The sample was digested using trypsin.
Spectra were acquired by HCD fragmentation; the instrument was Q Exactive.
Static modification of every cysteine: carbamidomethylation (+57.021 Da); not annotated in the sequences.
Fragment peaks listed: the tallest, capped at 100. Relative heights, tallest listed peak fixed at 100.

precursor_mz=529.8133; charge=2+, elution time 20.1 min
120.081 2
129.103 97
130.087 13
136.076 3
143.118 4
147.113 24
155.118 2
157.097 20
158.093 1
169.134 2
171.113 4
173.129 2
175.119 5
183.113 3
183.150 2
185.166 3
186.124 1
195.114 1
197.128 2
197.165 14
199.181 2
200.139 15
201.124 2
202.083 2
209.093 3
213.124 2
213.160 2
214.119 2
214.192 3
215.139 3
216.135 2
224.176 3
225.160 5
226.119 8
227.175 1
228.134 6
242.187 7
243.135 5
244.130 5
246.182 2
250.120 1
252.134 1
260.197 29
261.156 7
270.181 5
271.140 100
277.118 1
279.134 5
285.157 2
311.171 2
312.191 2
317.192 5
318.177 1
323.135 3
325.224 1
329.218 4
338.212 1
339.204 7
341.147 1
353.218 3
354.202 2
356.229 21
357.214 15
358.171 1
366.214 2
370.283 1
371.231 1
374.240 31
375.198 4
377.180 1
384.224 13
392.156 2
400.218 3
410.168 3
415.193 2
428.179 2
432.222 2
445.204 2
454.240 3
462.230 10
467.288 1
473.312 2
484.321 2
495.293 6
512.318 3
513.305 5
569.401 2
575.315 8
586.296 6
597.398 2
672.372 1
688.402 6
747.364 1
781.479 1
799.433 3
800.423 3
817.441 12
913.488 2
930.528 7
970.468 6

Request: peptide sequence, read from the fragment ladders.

For precursor m/z 529.8133 and charge 2+: neutral mass 1057.612 Da.

y series from the C-terminal end, starting value H2O + H+ (19.018):
y1 147.113: +128.095 = K
y2 261.156: +114.043 = N
y3 375.198: +114.042 = N
y4 462.230: +87.032 = S
y5 575.315: +113.085 = L/I
y6 688.402: +113.087 = L/I
y7 817.441: +129.039 = E
y8 930.528: +113.087 = L/I
Delta (MH+ - last y): 128.09 = K

b series, N-terminal end first, starting from the mass of a proton (1.007):
b2 242.187: +241.180 = perhaps K + L/I (order unknown)
b3 371.231: +129.044 = E
b5 597.398: +226.167 = maybe L/I + L/I

The peptide KIELLSNNK is the match, with a theoretical mass of 1057.613 Da. The ladders do not distinguish L from I.

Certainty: very high
What each peak is:
mz,ion
129.103,y1-H2O
130.087,y1-NH3
147.113,y1
214.192,a2
224.176,b2-H2O
225.160,b2-NH3
242.187,b2
244.130,y2-NH3
261.156,y2
353.218,b3-H2O
354.202,b3-NH3
358.171,y3-NH3
371.231,b3
375.198,y3
400.218,y7-H2O^2
445.204,y4-NH3
462.230,y4
467.288,b4-NH3
569.401,a5
575.315,y5
597.398,b5
688.402,y6
799.433,y7-H2O
800.423,y7-NH3
817.441,y7
930.528,y8